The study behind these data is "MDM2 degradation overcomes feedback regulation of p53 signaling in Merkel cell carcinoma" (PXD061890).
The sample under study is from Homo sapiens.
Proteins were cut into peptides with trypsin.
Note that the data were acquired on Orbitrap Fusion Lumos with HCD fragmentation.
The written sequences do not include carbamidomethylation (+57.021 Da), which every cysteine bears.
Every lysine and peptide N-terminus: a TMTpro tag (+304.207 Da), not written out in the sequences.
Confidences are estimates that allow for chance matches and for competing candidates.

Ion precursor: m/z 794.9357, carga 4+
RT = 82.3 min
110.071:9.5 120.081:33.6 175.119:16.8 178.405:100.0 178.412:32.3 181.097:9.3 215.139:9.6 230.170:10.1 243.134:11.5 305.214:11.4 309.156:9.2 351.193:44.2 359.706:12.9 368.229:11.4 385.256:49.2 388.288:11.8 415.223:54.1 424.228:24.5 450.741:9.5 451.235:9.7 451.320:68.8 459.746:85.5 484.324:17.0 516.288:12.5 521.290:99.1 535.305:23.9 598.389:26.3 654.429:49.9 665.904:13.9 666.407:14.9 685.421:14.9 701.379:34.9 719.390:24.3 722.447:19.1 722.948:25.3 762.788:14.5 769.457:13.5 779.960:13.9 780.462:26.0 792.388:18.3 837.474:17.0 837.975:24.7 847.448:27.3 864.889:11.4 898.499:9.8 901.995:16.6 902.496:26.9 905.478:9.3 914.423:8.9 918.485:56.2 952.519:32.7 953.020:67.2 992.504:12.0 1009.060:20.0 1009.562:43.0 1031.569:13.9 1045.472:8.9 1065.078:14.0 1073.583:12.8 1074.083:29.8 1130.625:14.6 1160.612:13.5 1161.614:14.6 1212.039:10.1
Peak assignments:
y1: 175.119
y3: 385.256
y4: 484.324
y6: 654.429
y7: 769.457
y8: 898.499
y9^2: 665.904
y10^2: 722.447
y11^2: 779.960
y12^2: 837.474
y13^2: 901.995
y14^2: 952.519
y15^2: 1009.060
y16^2: 1073.583
b2: 521.290
b4: 719.390
b5: 847.448
b6: 918.485
b7: 1031.569
b8: 1160.612
y3-17: 368.229
y16-17^2: 1065.078
b4-18: 701.379
cleaved tag: 305.214
y9^2+i: 666.407
y10^2+i: 722.948
y11^2+i: 780.462
y12^2+i: 837.975
y13^2+i: 902.496
y14^2+i: 953.020
y15^2+i: 1009.562
y16^2+i: 1074.083
b8+i: 1161.614
Hits:
1) SEPTQALELTEDDIKEDGIVPLR: 99%
Mods: only the fixed ones; Formula: C126[13C]14H232N30[15N]4O48; Precursor error: +0.9 ppm; Bonds covered: 18 of 22; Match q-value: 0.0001; From protein: Thioredoxin-like protein 1 (TXNL1, O43396); Location: 212-234; Neutral mass: 3175.714 Da; Order not fixed by the main ion series: S1-E2, P3-T4, G18-I19, P21-L22